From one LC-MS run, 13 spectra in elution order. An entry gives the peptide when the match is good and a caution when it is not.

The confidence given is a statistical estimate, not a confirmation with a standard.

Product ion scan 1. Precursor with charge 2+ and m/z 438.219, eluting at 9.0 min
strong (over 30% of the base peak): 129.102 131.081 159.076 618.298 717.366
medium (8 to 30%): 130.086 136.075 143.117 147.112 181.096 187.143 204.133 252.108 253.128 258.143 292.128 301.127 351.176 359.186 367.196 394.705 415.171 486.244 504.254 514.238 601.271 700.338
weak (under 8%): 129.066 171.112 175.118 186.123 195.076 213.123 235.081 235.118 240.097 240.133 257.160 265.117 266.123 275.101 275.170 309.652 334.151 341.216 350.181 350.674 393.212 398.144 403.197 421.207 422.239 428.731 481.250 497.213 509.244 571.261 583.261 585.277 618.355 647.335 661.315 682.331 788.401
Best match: SAVNHYGK - 99%
Backbone bonds with an ion: 7 of 7
Order not shown by the fragments: none
Peak assignments: y1-H2O 129.102, y1-NH3 130.086, a2 131.081, imm Y 136.075, internal-AV-CO 143.117, y1 147.112, b2 159.076, internal-AV 171.112, y2-H2O 186.123, y2 204.133, b3-H2O 240.133, internal-NH 252.108, b3 258.143, internal-HY 301.127, y5(2+) 309.652, y6-NH3(2+) 350.674, internal-VNH 351.176, y6(2+) 359.186, y3 367.196, y7(2+) 394.705, internal-NHY 415.171, a5 481.250, y4-H2O 486.244, y4 504.254, b5 509.244, internal-VNHY 514.238, y5-NH3 601.271, y5 618.298, y6-NH3 700.338, y6 717.366, y7 788.401

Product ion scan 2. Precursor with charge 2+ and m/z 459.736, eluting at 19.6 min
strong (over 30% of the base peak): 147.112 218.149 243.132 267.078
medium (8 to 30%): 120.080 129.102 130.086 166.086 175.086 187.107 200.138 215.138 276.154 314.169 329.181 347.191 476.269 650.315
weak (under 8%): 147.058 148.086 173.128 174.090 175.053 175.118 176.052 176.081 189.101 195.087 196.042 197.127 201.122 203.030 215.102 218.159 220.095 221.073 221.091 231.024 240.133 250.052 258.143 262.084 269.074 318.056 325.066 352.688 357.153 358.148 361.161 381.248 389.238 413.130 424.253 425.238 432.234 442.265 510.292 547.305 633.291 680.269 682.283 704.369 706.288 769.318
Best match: no confident match

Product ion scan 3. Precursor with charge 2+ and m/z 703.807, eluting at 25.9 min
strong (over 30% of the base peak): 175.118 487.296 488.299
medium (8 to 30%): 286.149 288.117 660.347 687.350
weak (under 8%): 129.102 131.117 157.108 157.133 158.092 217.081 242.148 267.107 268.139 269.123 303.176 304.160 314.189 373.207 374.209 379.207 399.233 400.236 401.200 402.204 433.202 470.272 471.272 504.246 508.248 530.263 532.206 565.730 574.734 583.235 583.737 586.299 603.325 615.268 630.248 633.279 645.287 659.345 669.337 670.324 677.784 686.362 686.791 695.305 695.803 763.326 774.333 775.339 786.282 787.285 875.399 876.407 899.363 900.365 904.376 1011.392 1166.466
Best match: IQHELEEAEER and an aluminium ion in place of three protons (+23.958 Da), position not fixed by the fragments - 45%; or LQHELEEAEER, carrying an aluminium ion in place of three protons (+23.958 Da) at an undetermined site - 45%
Mass alone cannot separate the I and L versions.
Peak assignments for the leading candidate: y1-H2O 157.108, y1-NH3 158.092, y1 175.118, b2 242.148, y2-H2O 286.149, y2 304.160, b3 379.207, y3 433.202, b4 532.206, y9(2+) 583.235, y5-H2O 615.268, y5 633.279, b5 645.287, b6 774.333, y7 875.399

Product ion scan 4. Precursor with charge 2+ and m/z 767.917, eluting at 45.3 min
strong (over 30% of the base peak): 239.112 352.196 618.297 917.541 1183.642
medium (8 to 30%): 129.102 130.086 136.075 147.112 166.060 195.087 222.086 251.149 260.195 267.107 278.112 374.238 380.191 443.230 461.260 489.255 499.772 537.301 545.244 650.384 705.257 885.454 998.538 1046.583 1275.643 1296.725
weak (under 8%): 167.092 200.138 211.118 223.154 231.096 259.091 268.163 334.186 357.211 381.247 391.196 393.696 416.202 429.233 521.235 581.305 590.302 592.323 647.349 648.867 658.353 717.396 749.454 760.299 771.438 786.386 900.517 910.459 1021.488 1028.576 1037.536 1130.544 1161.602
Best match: THLHEPAVLYNLK - 99%
Backbone bonds with an ion: 11 of 12
Order not shown by the fragments: P6-A7
Peak assignments: y1-H2O 129.102, y1-NH3 130.086, imm Y 136.075, y1 147.112, a2 211.118, internal-HL-CO 223.154, b2 239.112, internal-HL 251.149, y2 260.195, internal-HE 267.107, internal-PAV 268.163, internal-YN 278.112, b3-H2O 334.186, b3 352.196, y3-NH3 357.211, y3 374.238, internal-LHE 380.191, internal-PAVL 381.247, internal-LYN 391.196, b7(2+) 393.696, b8(2+) 443.230, a4 461.260, b4 489.255, b9(2+) 499.772, y4 537.301, b10(2+) 581.305, a5 590.302, y10(2+) 592.323, b5 618.297, y11(2+) 648.867, y5 650.384, internal-PAVLYN 658.353, y12(2+) 717.396, y6 749.454, b7 786.386, b8 885.454, y8-NH3 900.517, y8 917.541, b9 998.538, y9-H2O 1028.576, y9 1046.583, b10 1161.602, y10 1183.642, b11 1275.643, y11 1296.725

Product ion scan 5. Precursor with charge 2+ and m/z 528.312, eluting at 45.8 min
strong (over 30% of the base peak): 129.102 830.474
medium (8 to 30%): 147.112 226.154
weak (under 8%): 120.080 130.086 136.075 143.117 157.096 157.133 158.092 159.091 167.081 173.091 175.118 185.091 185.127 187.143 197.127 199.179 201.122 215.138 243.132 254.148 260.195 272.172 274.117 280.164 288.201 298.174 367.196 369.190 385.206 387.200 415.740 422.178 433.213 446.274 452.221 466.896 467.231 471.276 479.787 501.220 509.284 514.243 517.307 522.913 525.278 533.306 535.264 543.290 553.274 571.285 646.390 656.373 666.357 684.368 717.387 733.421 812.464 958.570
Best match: PKPSISWLK - 99%
Backbone bonds with an ion: 8 of 8
Order not shown by the fragments: none
Peak assignments: y1-H2O 129.102, y1-NH3 130.086, y1 147.112, imm W 159.091, b2 226.154, y2 260.195, internal-PSI-H2O 280.164, internal-PSI 298.174, internal-ISW-H2O 369.190, internal-PSIS 385.206, internal-ISW 387.200, y7(2+) 415.740, y3 446.274, y8-NH3(2+) 471.276, y8(2+) 479.787, y4 533.306, internal-PSISW 571.285, y5 646.390, internal-PSISWL 684.368, y6 733.421, y7-H2O 812.464, y7 830.474, y8 958.570

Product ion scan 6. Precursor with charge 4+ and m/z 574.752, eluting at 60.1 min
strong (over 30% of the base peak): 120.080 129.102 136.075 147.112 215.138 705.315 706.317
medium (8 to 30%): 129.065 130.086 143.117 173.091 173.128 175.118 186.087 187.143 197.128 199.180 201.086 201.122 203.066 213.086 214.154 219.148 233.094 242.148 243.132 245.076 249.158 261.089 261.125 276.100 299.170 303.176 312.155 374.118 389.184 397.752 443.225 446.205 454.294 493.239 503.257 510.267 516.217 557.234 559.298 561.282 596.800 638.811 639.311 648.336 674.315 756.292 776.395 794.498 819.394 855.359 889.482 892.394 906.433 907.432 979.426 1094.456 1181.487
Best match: IYENHPDVFSDSSMDHFQK - 90%
Backbone bonds with an ion: 6 of 18
Order not shown by the fragments: I1-F9, S13-D15, H16-Q18
Peak assignments: imm F 120.080, y1-H2O 129.102, y1-NH3 130.086, imm Y 136.075, y1 147.112, a2 249.158, internal-PDV 312.155, y4 559.298, y12-H2O(2+) 705.315, y7 892.394, y8 979.426, y9 1094.456, y10 1181.487

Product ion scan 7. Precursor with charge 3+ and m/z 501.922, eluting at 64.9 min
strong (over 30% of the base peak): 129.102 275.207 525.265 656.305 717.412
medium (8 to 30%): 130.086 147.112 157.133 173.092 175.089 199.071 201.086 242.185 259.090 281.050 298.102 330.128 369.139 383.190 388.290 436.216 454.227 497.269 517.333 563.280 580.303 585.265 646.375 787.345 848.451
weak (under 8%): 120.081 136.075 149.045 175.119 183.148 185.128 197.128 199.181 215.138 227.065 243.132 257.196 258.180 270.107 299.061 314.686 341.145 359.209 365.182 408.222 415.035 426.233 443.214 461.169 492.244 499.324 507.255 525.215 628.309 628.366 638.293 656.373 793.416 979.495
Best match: AITD(-h2o)AAMMAEELKK - 55%; or AIT(-h2o)DAAMMAEELKK - 30%
The fragments leave the site open.
Peak assignments for the leading candidate: y1-H2O 129.102, y1-NH3 130.086, y1 147.112, a2 157.133, internal-AE-CO 173.092, b2 185.128, internal-IT-H2O 197.128, internal-TD(-h2o) 199.071, internal-AE 201.086, internal-IT 215.138, internal-LK 242.185, internal-EL 243.132, y2-H2O 257.196, a3 258.180, internal-EE 259.090, internal-TD(-h2o)A 270.107, y2 275.207, y5-H2O(2+) 314.686, internal-AEE 330.128, internal-TD(-h2o)AA 341.145, y6(2+) 359.209, b4-H2O 365.182, b4 383.190, y3 388.290, a5 426.233, b5-H2O 436.216, internal-AEEL 443.214, b5 454.227, internal-MAEE 461.169, a6 497.269, y4-H2O 499.324, b6-H2O 507.255, y4 517.333, b6 525.265, a7 628.309, y5-H2O 628.366, b7-H2O 638.293, y5 646.375, b7 656.305, y6 717.412, b8 787.345, y7 848.451, y8 979.495

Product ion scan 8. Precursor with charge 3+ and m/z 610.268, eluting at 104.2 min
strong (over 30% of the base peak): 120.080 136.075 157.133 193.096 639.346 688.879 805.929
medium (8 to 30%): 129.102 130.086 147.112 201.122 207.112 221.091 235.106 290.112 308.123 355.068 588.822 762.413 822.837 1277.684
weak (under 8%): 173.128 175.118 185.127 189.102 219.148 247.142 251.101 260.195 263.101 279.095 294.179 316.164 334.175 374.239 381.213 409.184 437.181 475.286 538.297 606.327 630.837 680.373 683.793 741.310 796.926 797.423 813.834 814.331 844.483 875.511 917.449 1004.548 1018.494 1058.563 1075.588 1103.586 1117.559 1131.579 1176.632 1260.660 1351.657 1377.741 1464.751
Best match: AIYDYIAADADEVSFK + a calcium ion in place of two protons (+37.947 Da) (site open) - 40%
Peak assignments: imm F 120.080, y1-H2O 129.102, y1-NH3 130.086, imm Y 136.075, y1 147.112, a2 157.133, b2 185.127, y2 294.179, internal-VSF-H2O 316.164, internal-VSF 334.175, y3 381.213, y12(2+) 683.793, y13(2+) 741.310, y14-H2O(2+) 813.834, y14-NH3(2+) 814.331, y14(2+) 822.837

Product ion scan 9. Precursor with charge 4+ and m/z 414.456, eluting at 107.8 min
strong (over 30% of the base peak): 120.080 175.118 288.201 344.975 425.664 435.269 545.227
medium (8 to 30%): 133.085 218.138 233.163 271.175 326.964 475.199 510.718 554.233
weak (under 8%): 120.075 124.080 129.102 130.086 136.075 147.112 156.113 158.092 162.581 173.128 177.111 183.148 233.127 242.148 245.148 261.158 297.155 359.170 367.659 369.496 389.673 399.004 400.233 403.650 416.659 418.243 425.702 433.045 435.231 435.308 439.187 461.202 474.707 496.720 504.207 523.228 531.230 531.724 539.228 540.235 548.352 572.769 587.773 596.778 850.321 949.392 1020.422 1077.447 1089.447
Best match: VTNPVGEDVASIFLR plus a calcium ion in place of two protons (+37.947 Da), site not determined - 90%
Peak assignments: imm F 120.080, y1-NH3 158.092, a2 173.128, y1 175.118, y3(2+) 218.138, y2-NH3 271.175, y2 288.201, b3-H2O 297.155, y3-NH3 418.243, y3 435.269, y4 548.352, y10(2+) 572.769, b8 850.321, b9 949.392, b10 1020.422, b11-H2O 1089.447

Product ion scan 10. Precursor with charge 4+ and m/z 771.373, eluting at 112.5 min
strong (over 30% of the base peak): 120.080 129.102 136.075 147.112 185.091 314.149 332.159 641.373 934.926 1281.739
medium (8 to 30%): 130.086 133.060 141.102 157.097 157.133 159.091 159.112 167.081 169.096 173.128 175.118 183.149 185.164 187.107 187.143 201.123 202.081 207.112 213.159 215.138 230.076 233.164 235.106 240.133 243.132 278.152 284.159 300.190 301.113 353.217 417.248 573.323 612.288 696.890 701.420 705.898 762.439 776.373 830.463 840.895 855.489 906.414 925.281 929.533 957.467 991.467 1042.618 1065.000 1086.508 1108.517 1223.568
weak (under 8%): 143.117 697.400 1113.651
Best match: NDAGM(ox)Q(deam)EC(cam)YATLSVLEPAAIVEKPESIK as its M+2 isotope - 65%; or NDAGM(ox)QEC(cam)YATLSVLEPAAIVEKPESIK as its M+3 isotope - 25%
A deamidated peptide is hard to tell from a heavier isotope of the unmodified one.
Peak assignments for the leading candidate: y1-H2O 129.102, y1-NH3 130.086, imm Y 136.075, y1 147.112, a2 202.081, b2 230.076, internal-PAA 240.133, internal-LSV 300.190, b3 301.113, internal-PAAI 353.217, y5 573.323, y12(2+) 641.373, y13-H2O(2+) 696.890, y6 701.420, y13(2+) 705.898, y14(2+) 762.439, y7 830.463, y16(2+) 855.489, y8 929.533, y9 1042.618, y10 1113.651, y12 1281.739

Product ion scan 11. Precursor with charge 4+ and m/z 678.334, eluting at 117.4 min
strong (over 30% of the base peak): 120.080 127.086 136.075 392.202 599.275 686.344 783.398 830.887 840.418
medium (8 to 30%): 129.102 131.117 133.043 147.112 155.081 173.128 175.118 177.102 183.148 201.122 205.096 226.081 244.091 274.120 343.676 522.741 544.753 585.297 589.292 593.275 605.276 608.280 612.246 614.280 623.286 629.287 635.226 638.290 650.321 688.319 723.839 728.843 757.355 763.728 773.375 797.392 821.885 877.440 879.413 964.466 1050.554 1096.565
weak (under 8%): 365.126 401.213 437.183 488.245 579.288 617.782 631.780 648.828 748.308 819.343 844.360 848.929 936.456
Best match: FGC(cam)GPPVEIGPILAVDPLGPPTSPER with a calcium ion in place of two protons (+37.947 Da); the site is not settled - 90%
Peak assignments: imm F 120.080, internal-GP-CO 127.086, imm C(cam) 133.043, internal-GP 155.081, y1 175.118, a2 177.102, b2 205.096, y6(2+) 343.676, b3 365.126, y7(2+) 392.202, y3 401.213, y4 488.245, y5 589.292, y6 686.344, y7 783.398, y8 840.418, b8 844.360, y16(2+) 848.929, y17(2+) 877.440, y10 1050.554, y21(2+) 1096.565

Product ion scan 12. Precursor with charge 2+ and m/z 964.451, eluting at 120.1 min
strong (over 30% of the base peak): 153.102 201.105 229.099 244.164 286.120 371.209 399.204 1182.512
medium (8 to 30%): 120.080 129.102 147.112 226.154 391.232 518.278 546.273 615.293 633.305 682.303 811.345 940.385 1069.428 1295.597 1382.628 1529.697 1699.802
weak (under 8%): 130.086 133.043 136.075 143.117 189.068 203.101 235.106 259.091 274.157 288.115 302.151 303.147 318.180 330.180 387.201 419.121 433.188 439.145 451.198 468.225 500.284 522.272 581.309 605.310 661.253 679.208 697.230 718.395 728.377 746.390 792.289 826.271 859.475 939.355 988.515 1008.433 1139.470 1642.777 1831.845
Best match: PMGIFSILEEEC(cam)MFPK - 99%
Backbone bonds with an ion: 14 of 15
Order not shown by the fragments: P1-M2
Peak assignments: imm F 120.080, y1-H2O 129.102, y1-NH3 130.086, imm C(cam) 133.043, y1 147.112, internal-MG 189.068, a2 201.105, y2-H2O 226.154, b2 229.099, internal-FS 235.106, y2 244.164, internal-EE 259.091, b3 286.120, internal-MGI 302.151, internal-GIF 318.180, a4 371.209, y3 391.232, b4 399.204, internal-EEC(cam) 419.121, internal-C(cam)MF 439.145, a5 518.278, y4 522.272, b5 546.273, a6 605.310, b6-H2O 615.293, b6 633.305, y5 682.303, a7 718.395, b7-H2O 728.377, b7 746.390, y6 811.345, b8 859.475, y7 940.385, b9 988.515, y8 1069.428, y9 1182.512, y10 1295.597, y11 1382.628, y12 1529.697, y13 1642.777, y14 1699.802

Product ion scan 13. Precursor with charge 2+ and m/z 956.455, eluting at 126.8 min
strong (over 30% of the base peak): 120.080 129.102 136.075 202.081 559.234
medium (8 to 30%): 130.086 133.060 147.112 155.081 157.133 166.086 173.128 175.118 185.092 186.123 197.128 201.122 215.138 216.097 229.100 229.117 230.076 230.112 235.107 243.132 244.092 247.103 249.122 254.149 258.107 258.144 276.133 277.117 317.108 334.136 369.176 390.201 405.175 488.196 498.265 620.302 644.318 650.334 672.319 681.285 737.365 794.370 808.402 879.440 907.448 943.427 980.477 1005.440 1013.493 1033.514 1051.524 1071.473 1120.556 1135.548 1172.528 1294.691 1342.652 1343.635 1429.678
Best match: IEFEQFLPMMQAISNN - 90%
Backbone bonds with an ion: 8 of 15
Order not shown by the fragments: I1-E2, E4-F6, P8-M9, M10-I13
Peak assignments: imm F 120.080, y1 133.060, a2 215.138, y2-NH3 230.076, b2 243.132, y2 247.103, y3-NH3 317.108, y3 334.136, b3 390.201, internal-FEQ 405.175, internal-PMMQ 488.196, internal-PMMQA 559.234, internal-PMMQAI 672.319, b6 794.370, b7 907.448, y9 1005.440, b9 1135.548

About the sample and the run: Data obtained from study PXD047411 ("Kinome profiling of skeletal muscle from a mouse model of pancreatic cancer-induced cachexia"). The sample under study is from Mus musculus. The sample: strain: C57BL/6J; material: quadriceps muscle; extract: multiplexed kinase inhibitor bead enrichment. Cleavage enzyme: trypsin. Instrument: Q Exactive HF, HCD.